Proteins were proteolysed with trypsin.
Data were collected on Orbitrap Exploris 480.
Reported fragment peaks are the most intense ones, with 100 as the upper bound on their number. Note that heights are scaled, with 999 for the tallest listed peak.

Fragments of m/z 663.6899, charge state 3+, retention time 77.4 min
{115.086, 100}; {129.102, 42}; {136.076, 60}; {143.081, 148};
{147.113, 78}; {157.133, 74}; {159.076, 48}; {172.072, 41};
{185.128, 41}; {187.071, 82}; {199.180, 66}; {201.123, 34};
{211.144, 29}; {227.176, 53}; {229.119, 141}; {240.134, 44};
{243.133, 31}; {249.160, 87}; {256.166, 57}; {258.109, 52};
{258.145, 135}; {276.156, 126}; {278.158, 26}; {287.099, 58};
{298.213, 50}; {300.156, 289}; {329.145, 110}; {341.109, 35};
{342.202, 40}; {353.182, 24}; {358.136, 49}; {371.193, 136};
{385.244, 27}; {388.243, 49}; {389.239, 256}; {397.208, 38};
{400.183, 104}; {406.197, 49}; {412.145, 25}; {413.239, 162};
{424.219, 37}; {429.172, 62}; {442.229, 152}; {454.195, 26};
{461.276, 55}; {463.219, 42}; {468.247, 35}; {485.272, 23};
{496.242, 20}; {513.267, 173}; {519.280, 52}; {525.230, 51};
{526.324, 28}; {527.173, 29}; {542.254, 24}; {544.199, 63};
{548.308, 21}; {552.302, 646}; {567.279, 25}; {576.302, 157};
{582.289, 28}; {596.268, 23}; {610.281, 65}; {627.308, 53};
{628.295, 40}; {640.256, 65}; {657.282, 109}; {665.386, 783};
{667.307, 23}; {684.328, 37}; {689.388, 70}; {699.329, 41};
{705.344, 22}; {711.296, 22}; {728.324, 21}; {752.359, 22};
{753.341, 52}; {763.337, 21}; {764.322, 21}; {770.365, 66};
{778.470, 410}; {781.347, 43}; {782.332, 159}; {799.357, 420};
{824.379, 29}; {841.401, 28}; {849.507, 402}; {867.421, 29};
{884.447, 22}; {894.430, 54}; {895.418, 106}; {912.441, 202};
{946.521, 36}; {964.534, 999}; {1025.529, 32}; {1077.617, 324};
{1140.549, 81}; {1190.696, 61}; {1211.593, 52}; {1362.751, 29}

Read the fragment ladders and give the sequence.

With a charge of 3+, the precursor at m/z 663.6899 amounts to 1988.048 Da as a neutral molecule.

y fragments, read from the C-terminus, starting with one water and one proton (19.018):
y1 147.113: +128.095 = K
y2 276.156: +129.043 = E
y3 389.239: +113.083 = L/I
y4 552.302: +163.063 = Y
y5 665.386: +113.084 = L/I
y6 778.470: +113.084 = L/I
y7 849.507: +71.037 = A
y8 964.534: +115.027 = D
y9 1077.617: +113.083 = L/I
y10 1190.696: +113.079 = L/I
y12 1362.751: +172.055 = a gap that could be D + G
From the final y ion to the full peptide (MH+): 626.30 = a gap (residues unknown)

b series, reading in from the N-terminus, initial value a proton (1.007):
b2 143.081: +142.074 = perhaps A + A
b3 256.166: +113.085 = L/I
b4 371.193: +115.027 = D
b5 442.229: +71.036 = A
b6 513.267: +71.038 = A
b7 627.308: +114.041 = N
b8 684.328: +57.020 = G
b9 799.357: +115.029 = D
b10 912.441: +113.084 = L/I
b11 1025.529: +113.088 = L/I
b12 1140.549: +115.020 = D
b13 1211.593: +71.044 = A

That gives [142.074]LDAANGDLLDALLYLEK; these steps do not settle the rest. Any L could be I.

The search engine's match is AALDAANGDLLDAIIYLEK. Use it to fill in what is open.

142.074: AA, 142.074 by calculation
Calculated mass 1988.047 Da; observed 1988.048 Da.

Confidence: 99%
Fragment matches:
  115.086 a2
  129.102 y1-H2O
  136.076 immonium Y
  143.081 b2
  147.113 y1
  157.133 int. AL-CO
  159.076 int. DA-CO
  172.072 int. NG
  185.128 int. AL
  187.071 int. DA
  199.180 int. LL-CO
  201.123 int. LD-CO
  227.176 int. LL
  229.119 int. LD
  243.133 int. LE
  256.166 b3
  258.109 int. DAA
  258.145 y2-H2O
  276.156 y2
  287.099 int. NGD
  298.213 int. AII
  300.156 int. ALD
  342.202 int. DLL
  353.182 b4-H2O
  358.136 int. ANGD
  371.193 b4
  389.239 y3
  400.183 int. NGDL
  406.197 int. YLE
  413.239 int. LLDA
  424.219 b5-H2O
  442.229 b5
  461.276 int. AIIY
  485.272 a6
  513.267 b6
  519.280 int. IYLE
  552.302 y4
  610.281 b7-NH3
  627.308 b7
  665.386 y5
  667.307 b8-NH3
  684.328 b8
  778.470 y6
  781.347 b9-H2O
  782.332 b9-NH3
  799.357 b9
  849.507 y7
  884.447 a10
  894.430 b10-H2O
  895.418 b10-NH3
  912.441 b10
  946.521 y8-H2O
  964.534 y8
  1025.529 b11
  1077.617 y9
  1140.549 b12
  1190.696 y10
  1211.593 b13
  1362.751 y12